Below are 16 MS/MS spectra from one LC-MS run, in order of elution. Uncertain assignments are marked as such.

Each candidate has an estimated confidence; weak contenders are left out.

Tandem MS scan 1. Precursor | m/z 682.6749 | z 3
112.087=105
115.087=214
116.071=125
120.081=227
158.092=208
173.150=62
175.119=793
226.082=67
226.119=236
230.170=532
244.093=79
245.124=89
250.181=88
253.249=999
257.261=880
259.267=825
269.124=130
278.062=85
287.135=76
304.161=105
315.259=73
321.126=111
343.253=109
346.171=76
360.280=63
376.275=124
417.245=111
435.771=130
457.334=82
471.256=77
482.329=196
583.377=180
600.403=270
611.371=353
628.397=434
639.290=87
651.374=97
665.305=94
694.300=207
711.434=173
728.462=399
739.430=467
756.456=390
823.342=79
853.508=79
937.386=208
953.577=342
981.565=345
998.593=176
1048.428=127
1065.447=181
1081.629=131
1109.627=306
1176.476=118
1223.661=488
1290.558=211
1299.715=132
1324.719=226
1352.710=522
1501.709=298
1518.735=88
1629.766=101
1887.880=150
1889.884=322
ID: [+229.1629]-LREQPQQNEC[+45.9877]QLER
Conf.: probable
Peak assignments:
* 112.087 = R-NH3 immonium
* 158.092 = y1-NH3
* 175.119 = y1
* 226.082 = internal-NE-H2O
* 226.119 = internal-QP
* 230.170 = tag ion
* 244.093 = internal-NE
* 250.181 = b2++
* 278.062 = internal-C[+45.9877]Q
* 287.135 = y2-NH3
* 304.161 = y2
* 315.259 = a1
* 343.253 = b1
* 417.245 = y3
* 482.329 = b2-NH3
* 600.403 = a3
* 611.371 = b3-NH3
* 628.397 = b3
* 694.300 = y5
* 728.462 = a4
* 739.430 = b4-NH3
* 756.456 = b4
* 823.342 = y6
* 853.508 = b5
* 937.386 = y7
* 953.577 = a6
* 981.565 = b6
* 1065.447 = y8
* 1081.629 = a7
* 1109.627 = b7
* 1176.476 = y9-NH3
* 1223.661 = b8
* 1290.558 = y10
* 1324.719 = a9
* 1352.710 = b9
* 1501.709 = b10
* 1629.766 = b11

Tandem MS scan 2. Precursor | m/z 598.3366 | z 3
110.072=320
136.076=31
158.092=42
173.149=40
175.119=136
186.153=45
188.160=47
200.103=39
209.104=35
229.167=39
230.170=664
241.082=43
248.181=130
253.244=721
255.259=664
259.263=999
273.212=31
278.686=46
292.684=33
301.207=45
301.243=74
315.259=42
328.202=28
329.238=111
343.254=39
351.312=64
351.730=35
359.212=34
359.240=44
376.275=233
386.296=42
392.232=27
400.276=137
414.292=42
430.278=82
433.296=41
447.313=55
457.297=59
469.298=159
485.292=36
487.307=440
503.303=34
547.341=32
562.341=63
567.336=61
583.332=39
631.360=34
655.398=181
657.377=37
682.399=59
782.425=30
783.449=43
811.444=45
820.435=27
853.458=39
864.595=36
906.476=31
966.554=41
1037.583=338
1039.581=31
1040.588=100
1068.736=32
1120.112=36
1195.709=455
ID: (+229.16)-VASPAQAQEVH(+15.99)AALR
Conf.: favoured
Peak assignments:
* 110.072 = H immonium
* 158.092 = y1-NH3
* 175.119 = y1
* 230.170 = tag ion
* 301.243 = a1
* 329.238 = b1
* 359.240 = y3
* 400.276 = b2
* 430.278 = y4
* 469.298 = b3-H2O
* 487.307 = b3
* 583.332 = y5
* 655.398 = b5
* 682.399 = y6
* 783.449 = b6
* 811.444 = y7

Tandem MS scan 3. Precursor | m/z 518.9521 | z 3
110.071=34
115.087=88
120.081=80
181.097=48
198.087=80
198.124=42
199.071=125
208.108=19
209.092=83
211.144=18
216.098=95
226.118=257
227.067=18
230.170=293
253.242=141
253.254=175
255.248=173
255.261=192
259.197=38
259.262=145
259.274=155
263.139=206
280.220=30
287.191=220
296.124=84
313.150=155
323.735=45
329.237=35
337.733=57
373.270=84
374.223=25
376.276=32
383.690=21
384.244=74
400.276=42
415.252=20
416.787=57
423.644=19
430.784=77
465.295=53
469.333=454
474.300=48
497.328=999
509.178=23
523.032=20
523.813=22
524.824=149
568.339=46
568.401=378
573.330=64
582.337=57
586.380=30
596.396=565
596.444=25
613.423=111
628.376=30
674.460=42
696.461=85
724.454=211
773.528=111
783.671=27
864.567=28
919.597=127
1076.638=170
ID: (+229.16)-K(+229.16)SVSSESEPF
Conf.: probable
Peak assignments:
* 120.081 = F immonium
* 230.170 = tag ion
* 263.139 = y2
* 337.733 = b2++
* 430.784 = b4++
* 465.295 = b5-H2O++
* 474.300 = b5++
* 573.330 = b7-H2O++
* 582.337 = b7++
* 674.460 = b2
* 773.528 = b3
* 1076.638 = b6

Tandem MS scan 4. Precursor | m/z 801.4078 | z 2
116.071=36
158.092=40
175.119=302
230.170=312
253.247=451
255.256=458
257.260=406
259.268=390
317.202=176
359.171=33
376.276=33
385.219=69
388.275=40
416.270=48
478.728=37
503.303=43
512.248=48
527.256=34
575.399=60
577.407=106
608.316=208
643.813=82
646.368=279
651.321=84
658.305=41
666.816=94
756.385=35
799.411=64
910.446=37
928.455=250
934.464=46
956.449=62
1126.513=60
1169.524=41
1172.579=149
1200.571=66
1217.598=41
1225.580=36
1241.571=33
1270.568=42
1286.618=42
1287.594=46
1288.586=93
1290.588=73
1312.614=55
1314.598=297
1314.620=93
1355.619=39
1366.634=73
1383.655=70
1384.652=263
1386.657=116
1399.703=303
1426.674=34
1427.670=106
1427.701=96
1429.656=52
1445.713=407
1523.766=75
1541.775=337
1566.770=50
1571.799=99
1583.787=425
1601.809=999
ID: (+229.16)-SVSSQSEPFNLR and a sodium ion in place of a proton (+21.982 Da), position not fixed by the fragments
Conf.: uncertain
Peak assignments:
* 158.092 = y1-NH3
* 175.119 = y1
* 230.170 = tag ion
* 317.202 = b1
* 385.219 = y3-NH3
* 388.275 = a2
* 416.270 = b2
* 503.303 = b3
* 646.368 = y5
* 928.455 = a7
* 956.449 = b7
* 1169.524 = y10-NH3
* 1172.579 = a9
* 1200.571 = b9
* 1286.618 = a10
* 1314.620 = b10
* 1399.703 = a11
* 1427.701 = b11
* 1601.809 = precursor

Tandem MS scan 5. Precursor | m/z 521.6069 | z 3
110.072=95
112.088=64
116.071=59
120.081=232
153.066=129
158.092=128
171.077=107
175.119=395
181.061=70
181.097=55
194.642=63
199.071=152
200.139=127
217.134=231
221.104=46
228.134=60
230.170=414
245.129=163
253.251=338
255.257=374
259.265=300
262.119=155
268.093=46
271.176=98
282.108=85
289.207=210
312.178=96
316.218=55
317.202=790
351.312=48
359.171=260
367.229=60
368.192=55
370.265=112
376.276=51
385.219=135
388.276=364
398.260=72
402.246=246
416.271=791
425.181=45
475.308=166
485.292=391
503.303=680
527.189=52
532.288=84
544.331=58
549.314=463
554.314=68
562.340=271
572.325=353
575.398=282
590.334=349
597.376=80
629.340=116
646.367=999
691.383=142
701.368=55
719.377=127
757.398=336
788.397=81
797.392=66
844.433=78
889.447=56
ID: (+229.16)-SVSSESE(-18.01)PFNLR
Conf.: uncertain
Alternatives: (+229.16)-SVSSES(-18.01)EPFNLR, uncertain
The fragments leave the site open.
Peak assignments (first sequence):
* 112.088 = R-NH3 immonium
* 120.081 = F immonium
* 158.092 = y1-NH3
* 171.077 = internal-SE(-18.01)-CO
* 175.119 = y1
* 181.061 = internal-SE(-18.01)-H2O
* 199.071 = internal-SE(-18.01)
* 200.139 = internal-NL-CO
* 217.134 = internal-PF-CO
* 228.134 = internal-NL
* 230.170 = tag ion
* 245.129 = internal-PF
* 262.119 = internal-FN
* 271.176 = y2-NH3
* 289.207 = a1
* 317.202 = b1
* 359.171 = internal-PFN
* 385.219 = y3-NH3
* 388.276 = a2
* 398.260 = b2-H2O
* 402.246 = y3
* 416.271 = b2
* 475.308 = a3
* 485.292 = b3-H2O
* 503.303 = b3
* 532.288 = y4-NH3
* 549.314 = y4
* 562.340 = a4
* 572.325 = b4-H2O
* 590.334 = b4
* 629.340 = y5-NH3
* 646.367 = y5
* 691.383 = a5
* 701.368 = b5-H2O
* 719.377 = b5
* 757.398 = y6
* 788.397 = b6-H2O
* 844.433 = y7

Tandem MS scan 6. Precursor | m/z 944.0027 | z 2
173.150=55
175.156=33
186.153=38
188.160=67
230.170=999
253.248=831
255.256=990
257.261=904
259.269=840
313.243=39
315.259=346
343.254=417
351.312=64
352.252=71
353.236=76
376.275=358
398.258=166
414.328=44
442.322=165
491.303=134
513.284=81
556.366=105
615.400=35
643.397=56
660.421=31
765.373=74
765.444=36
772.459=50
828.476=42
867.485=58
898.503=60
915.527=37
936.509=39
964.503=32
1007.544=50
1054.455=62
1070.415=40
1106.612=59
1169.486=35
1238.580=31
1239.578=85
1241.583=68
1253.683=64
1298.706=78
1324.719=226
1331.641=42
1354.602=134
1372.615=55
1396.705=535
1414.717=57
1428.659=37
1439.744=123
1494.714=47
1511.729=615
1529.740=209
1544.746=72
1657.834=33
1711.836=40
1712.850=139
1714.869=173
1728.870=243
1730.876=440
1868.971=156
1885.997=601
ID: (+229.16)-IVNSQGNAVFDDK(+229.16) and a sodium ion in place of a proton (+21.982 Da), position not fixed by the fragments
Conf.: probable
Peak assignments:
* 230.170 = tag ion
* 315.259 = a1
* 343.254 = b1
* 376.275 = y1
* 414.328 = a2
* 442.322 = b2
* 491.303 = y2
* 556.366 = b3
* 615.400 = a4
* 643.397 = b4
* 828.476 = b6
* 1331.641 = y10
* 1396.705 = b11
* 1428.659 = y11-NH3
* 1494.714 = b12-NH3
* 1511.729 = b12
* 1544.746 = y12

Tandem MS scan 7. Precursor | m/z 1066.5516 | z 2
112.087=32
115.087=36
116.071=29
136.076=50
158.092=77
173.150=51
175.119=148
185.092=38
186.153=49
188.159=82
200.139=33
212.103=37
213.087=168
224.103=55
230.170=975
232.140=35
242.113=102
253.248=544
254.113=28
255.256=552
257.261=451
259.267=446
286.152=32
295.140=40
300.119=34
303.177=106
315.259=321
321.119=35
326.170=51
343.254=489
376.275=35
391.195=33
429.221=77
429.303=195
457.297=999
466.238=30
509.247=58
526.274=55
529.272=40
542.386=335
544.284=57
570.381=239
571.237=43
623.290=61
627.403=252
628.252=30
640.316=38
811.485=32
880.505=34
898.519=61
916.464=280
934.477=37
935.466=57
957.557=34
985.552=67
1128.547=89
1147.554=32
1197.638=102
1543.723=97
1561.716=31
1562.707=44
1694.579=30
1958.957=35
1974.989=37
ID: unknown

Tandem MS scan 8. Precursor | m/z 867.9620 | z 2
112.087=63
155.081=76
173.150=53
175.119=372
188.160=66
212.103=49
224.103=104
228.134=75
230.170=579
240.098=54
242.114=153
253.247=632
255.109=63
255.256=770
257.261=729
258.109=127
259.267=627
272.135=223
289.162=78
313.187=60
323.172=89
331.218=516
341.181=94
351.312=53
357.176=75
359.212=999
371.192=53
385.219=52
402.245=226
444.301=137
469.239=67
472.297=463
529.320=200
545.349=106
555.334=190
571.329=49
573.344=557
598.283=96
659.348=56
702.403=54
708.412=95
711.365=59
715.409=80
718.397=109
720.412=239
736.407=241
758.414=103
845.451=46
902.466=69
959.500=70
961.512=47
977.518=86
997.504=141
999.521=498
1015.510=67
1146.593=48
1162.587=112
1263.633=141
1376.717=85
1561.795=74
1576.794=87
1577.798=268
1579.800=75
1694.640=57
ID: (+229.16)-ELTFP(+15.99)GSVQEINR
Conf.: favoured
Peak assignments:
* 112.087 = R-NH3 immonium
* 175.119 = y1
* 228.134 = internal-VQ
* 230.170 = tag ion
* 240.098 = internal-QE-H2O
* 258.109 = internal-QE
* 272.135 = y2-NH3
* 289.162 = y2
* 331.218 = a1
* 357.176 = internal-VQE
* 359.212 = b1
* 371.192 = internal-QEI
* 385.219 = y3-NH3
* 402.245 = y3
* 444.301 = a2
* 472.297 = b2
* 545.349 = a3
* 555.334 = b3-H2O
* 573.344 = b3
* 659.348 = y5
* 702.403 = b4-H2O
* 720.412 = b4
* 758.414 = y6
* 845.451 = y7
* 902.466 = y8
* 959.500 = b7-H2O
* 977.518 = b7
* 997.504 = y9-H2O
* 1015.510 = y9
* 1162.587 = y10
* 1263.633 = y11
* 1376.717 = y12

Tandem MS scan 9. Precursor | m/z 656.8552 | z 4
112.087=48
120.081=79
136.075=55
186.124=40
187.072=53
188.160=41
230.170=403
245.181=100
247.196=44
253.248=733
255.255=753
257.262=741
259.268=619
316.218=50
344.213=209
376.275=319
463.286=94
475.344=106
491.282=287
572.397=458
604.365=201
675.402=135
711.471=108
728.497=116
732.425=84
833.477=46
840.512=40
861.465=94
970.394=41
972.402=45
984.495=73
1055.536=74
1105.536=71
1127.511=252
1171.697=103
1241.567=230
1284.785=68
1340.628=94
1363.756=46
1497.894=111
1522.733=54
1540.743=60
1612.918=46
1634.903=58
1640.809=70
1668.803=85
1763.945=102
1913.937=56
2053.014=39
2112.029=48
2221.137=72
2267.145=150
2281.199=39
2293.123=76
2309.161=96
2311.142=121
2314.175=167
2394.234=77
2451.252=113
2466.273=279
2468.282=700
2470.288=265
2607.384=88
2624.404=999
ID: (+229.16)-NFLAGEEDNVISQVERPVK(+229.16) with a sodium ion in place of a proton (+21.982 Da); the site is not settled
Conf.: probable
Peak assignments:
* 112.087 = R-NH3 immonium
* 120.081 = F immonium
* 230.170 = tag ion
* 316.218 = a1
* 344.213 = b1
* 376.275 = y1
* 463.286 = a2
* 475.344 = y2
* 491.282 = b2
* 572.397 = y3
* 604.365 = b3
* 675.402 = b4
* 711.471 = y4-NH3
* 728.497 = y4
* 732.425 = b5
* 840.512 = y5-NH3
* 861.465 = b6
* 1127.511 = b8
* 1171.697 = y8
* 1241.567 = b9
* 1284.785 = y9
* 1340.628 = b10
* 1497.894 = y11
* 1522.733 = b12-H2O
* 1540.743 = b12
* 1634.903 = y12
* 1640.809 = a13
* 1668.803 = b13
* 1763.945 = y13
* 2053.014 = b16
* 2281.199 = y18
* 2624.404 = precursor

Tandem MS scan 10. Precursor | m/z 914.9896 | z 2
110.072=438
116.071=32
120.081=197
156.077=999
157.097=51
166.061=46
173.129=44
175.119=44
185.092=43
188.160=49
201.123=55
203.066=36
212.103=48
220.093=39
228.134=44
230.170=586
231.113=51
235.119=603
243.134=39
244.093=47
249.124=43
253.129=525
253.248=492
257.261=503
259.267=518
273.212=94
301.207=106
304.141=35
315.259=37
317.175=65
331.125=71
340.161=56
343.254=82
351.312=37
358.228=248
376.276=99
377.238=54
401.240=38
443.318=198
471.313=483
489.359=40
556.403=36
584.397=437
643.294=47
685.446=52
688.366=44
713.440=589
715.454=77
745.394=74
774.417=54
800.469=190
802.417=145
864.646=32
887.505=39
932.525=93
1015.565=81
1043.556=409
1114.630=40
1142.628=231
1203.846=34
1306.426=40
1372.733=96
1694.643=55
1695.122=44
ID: (+229.16)-AGILESDQVFTVSPH
Conf.: secure
Peak assignments:
* 110.072 = H immonium
* 120.081 = F immonium
* 156.077 = y1
* 157.097 = internal-SP-CO
* 173.129 = internal-TV-CO
* 185.092 = internal-SP
* 201.123 = internal-TV
* 203.066 = internal-SD
* 228.134 = internal-QV
* 230.170 = tag ion
* 231.113 = internal-FT-H2O
* 235.119 = y2-H2O
* 243.134 = internal-LE
* 244.093 = internal-DQ
* 249.124 = internal-FT
* 253.129 = y2
* 273.212 = a1
* 301.207 = b1
* 331.125 = internal-SDQ
* 340.161 = y3
* 358.228 = b2
* 443.318 = a3
* 471.313 = b3
* 556.403 = a4
* 584.397 = b4
* 685.446 = a5
* 713.440 = b5
* 800.469 = b6
* 1015.565 = a8
* 1043.556 = b8
* 1114.630 = a9
* 1142.628 = b9
* 1372.733 = b11-H2O

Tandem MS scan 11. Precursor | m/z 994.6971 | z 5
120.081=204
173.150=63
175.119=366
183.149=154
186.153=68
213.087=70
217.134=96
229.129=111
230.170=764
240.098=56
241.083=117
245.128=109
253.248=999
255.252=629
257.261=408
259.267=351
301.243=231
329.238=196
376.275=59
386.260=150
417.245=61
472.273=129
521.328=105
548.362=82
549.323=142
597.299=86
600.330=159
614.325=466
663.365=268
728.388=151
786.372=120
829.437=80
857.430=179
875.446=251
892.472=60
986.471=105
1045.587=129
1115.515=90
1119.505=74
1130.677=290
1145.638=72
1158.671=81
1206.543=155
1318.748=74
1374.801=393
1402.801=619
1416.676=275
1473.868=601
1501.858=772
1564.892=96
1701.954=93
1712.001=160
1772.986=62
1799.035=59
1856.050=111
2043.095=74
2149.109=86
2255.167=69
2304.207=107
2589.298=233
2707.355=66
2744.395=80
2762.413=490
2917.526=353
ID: (+229.16)-GGQQQEEESEEQNEGNSVLSGFNVEFLAHSLNTK(+229.16)EDTAK(+229.16) with an M+2 precursor
Conf.: favoured
Peak assignments:
* 120.081 = F immonium
* 230.170 = tag ion
* 376.275 = y1
* 472.273 = b3
* 548.362 = y3
* 600.330 = b4
* 728.388 = b5
* 829.437 = a6
* 857.430 = b6
* 986.471 = b7
* 1115.515 = b8
* 1564.892 = y10
* 1701.954 = y11
* 1772.986 = y12

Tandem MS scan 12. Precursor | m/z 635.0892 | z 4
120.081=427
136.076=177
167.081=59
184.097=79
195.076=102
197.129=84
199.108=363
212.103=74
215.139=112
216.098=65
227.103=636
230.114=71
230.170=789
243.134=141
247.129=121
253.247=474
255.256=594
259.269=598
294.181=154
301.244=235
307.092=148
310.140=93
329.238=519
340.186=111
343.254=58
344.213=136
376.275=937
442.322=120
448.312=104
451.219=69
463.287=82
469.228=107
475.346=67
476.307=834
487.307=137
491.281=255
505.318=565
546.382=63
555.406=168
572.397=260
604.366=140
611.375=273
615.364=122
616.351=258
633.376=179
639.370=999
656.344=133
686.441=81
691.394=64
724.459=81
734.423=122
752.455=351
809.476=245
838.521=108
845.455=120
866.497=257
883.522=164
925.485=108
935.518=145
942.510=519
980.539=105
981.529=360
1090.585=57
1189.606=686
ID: (+229.16)-VFYLGGNPEIEFPETQQ(-17.03)K(+229.16)
Conf.: uncertain
Alternatives: (+229.16)-VFYLGGNPEIEFPETQ(-17.03)QK(+229.16), outside chance
The fragments leave the site open.
Peak assignments (first sequence):
* 120.081 = F immonium
* 136.076 = Y immonium
* 199.108 = internal-PE-CO
* 212.103 = internal-NP
* 215.139 = internal-EI-CO
* 227.103 = internal-PE
* 230.114 = internal-TQ
* 230.170 = tag ion
* 243.134 = internal-EI
* 301.244 = a1
* 329.238 = b1
* 340.186 = internal-PEI
* 376.275 = y1
* 448.312 = a2
* 469.228 = internal-PEIE
* 476.307 = b2
* 487.307 = y2
* 611.375 = a3
* 615.364 = y3
* 639.370 = b3
* 724.459 = a4
* 752.455 = b4
* 809.476 = b5
* 845.455 = y5
* 866.497 = b6
* 925.485 = y6-NH3
* 942.510 = y6
* 980.539 = b7
* 1189.606 = b9-NH3

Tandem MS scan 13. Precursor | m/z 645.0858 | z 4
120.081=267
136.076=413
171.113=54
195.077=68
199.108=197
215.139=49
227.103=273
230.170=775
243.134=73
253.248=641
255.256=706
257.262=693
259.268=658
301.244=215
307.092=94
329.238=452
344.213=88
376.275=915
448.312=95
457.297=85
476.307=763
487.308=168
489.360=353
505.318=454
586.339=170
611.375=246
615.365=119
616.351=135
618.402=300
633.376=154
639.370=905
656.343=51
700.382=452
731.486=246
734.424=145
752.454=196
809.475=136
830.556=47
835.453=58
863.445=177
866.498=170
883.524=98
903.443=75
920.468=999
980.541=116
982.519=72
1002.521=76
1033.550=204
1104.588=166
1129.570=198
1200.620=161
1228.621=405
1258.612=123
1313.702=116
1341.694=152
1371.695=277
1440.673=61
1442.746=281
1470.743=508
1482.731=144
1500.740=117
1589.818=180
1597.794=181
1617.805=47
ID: (+229.16)-VFYLGGNPEIEFPETQEK(+229.16) and a sodium ion in place of a proton (+21.982 Da), position not fixed by the fragments
Conf.: probable
Peak assignments:
* 120.081 = F immonium
* 136.076 = Y immonium
* 171.113 = internal-LG
* 199.108 = internal-PE-CO
* 215.139 = internal-IE-CO
* 227.103 = internal-PE
* 230.170 = tag ion
* 243.134 = internal-IE
* 301.244 = a1
* 329.238 = b1
* 376.275 = y1
* 448.312 = a2
* 476.307 = b2
* 487.308 = y2-H2O
* 505.318 = y2
* 611.375 = a3
* 615.365 = y3-H2O
* 616.351 = y3-NH3
* 633.376 = y3
* 639.370 = b3
* 734.424 = y4
* 752.454 = b4
* 809.475 = b5
* 866.498 = b6
* 980.541 = b7
* 1200.620 = a9
* 1228.621 = b9
* 1313.702 = a10
* 1341.694 = b10
* 1442.746 = a11
* 1470.743 = b11
* 1482.731 = y10-H2O
* 1500.740 = y10
* 1589.818 = a12
* 1597.794 = y11
* 1617.805 = b12

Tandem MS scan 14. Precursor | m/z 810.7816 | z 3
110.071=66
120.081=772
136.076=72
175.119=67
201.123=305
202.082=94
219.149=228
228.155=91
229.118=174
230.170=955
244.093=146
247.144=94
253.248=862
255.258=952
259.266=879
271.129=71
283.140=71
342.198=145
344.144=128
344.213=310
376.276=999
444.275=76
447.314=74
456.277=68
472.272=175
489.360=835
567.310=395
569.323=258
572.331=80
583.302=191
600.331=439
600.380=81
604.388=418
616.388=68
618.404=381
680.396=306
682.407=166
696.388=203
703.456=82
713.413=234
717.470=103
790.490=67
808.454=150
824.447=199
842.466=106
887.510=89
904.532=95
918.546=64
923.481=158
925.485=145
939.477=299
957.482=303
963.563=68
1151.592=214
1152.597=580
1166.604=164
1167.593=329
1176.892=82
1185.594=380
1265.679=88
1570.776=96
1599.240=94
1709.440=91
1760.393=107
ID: no reliable match

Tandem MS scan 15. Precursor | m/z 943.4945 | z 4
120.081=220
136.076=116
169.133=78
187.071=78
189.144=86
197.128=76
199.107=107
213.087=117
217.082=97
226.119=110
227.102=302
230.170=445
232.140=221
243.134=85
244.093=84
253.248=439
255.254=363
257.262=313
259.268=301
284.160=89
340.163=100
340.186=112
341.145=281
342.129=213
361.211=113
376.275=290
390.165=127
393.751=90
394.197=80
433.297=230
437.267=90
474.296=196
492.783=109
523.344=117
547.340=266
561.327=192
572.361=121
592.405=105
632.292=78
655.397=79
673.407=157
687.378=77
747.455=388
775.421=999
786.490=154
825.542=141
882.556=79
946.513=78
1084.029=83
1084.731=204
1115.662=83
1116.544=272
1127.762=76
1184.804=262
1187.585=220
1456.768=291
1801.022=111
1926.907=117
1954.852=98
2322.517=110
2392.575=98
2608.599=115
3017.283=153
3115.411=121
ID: (+229.16)-MISVDPEDAPDQPEYLEIGIESGLPVSLNGK(+229.16)
Conf.: probable
Peak assignments:
* 136.076 = Y immonium
* 230.170 = tag ion
* 284.160 = internal-PVS
* 341.145 = internal-PDQ
* 342.129 = internal-DPE
* 361.211 = b1
* 376.275 = y1
* 390.165 = internal-PEY
* 433.297 = y2
* 474.296 = b2
* 547.340 = y3
* 561.327 = b3
* 632.292 = internal-PEYLE
* 747.455 = y5
* 775.421 = b5
* 1116.544 = b8
* 1187.585 = b9

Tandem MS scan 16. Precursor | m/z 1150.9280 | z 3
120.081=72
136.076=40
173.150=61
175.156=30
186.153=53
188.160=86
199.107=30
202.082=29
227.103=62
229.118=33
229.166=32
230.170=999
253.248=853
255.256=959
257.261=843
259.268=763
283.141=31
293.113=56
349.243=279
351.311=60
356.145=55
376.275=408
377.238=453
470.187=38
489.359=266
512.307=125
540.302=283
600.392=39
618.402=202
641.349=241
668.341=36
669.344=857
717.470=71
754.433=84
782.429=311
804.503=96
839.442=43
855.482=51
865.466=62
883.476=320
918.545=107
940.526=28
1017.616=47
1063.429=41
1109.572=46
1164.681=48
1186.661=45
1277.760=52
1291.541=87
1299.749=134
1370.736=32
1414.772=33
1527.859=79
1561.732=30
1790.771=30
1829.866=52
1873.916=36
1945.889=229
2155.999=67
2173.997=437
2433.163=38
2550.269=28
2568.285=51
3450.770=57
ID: (+229.16)-FYEITPEENSQLQDLDIFVNSVEIK(+229.16) with a sodium ion in place of a proton (+21.982 Da) (unlocalised)
Conf.: probable
Peak assignments:
* 120.081 = F immonium
* 136.076 = Y immonium
* 199.107 = internal-TP
* 202.082 = internal-NS
* 227.103 = internal-PE
* 229.118 = internal-LD
* 230.170 = tag ion
* 293.113 = internal-YE
* 349.243 = a1
* 356.145 = internal-PEE
* 376.275 = y1
* 377.238 = b1
* 470.187 = internal-PEEN
* 489.359 = y2
* 512.307 = a2
* 540.302 = b2
* 600.392 = y3-H2O
* 618.402 = y3
* 641.349 = a3
* 669.344 = b3
* 717.470 = y4
* 754.433 = a4
* 782.429 = b4
* 804.503 = y5
* 855.482 = a5
* 865.466 = b5-H2O
* 883.476 = b5
* 918.545 = y6
* 1017.616 = y7
* 1109.572 = b7
* 1164.681 = y8
* 1277.760 = y9
* 1945.889 = b14
* 2155.999 = b16-H2O
* 2173.997 = b16
* 2550.269 = y20-H2O
* 2568.285 = y20
* 3450.770 = precursor

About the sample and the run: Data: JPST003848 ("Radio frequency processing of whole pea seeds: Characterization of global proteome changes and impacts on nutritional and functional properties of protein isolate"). The biological source of the sample is Lathyrus oleraceus subsp. oleraceus. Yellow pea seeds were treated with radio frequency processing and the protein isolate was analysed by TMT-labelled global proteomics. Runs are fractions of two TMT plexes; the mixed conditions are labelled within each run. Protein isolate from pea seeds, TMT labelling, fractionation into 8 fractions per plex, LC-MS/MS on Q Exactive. Sample conditions: material: seed protein isolate. Enzyme: trypsin. Spectra were acquired on Q Exactive.